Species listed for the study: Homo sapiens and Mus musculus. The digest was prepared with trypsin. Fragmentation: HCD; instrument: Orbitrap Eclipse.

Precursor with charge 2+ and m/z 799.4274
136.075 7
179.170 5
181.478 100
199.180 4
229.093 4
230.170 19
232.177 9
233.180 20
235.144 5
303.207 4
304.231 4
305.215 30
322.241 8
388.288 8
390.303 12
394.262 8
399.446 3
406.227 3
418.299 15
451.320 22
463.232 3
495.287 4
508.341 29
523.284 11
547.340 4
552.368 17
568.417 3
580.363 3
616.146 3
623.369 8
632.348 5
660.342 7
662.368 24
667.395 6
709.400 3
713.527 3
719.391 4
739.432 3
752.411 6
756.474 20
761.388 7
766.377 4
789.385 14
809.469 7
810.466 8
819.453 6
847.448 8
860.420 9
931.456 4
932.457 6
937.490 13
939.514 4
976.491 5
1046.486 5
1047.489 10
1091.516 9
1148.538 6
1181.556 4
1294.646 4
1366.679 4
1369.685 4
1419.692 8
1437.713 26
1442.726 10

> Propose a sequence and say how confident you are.
[TMTpro]-W[Dioxidation]HEAADTK[TMTpro]
Certainty: good, 90%

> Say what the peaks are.
305.215  tag ion
451.320  y1
495.287  a1
523.284  b1
552.368  y2
632.348  a2
660.342  b2
667.395  y3
761.388  a3
789.385  b3
809.469  y5
810.466  y5 isotope
860.420  b4
931.456  b5
1046.486  b6

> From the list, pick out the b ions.
b1, b2, b3, b4, b5 and b6.

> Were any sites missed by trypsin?
Count: 0.

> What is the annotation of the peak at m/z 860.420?
The ion b4 accounts for m/z 860.420: the first 4 residues (WHEA), charge 1+.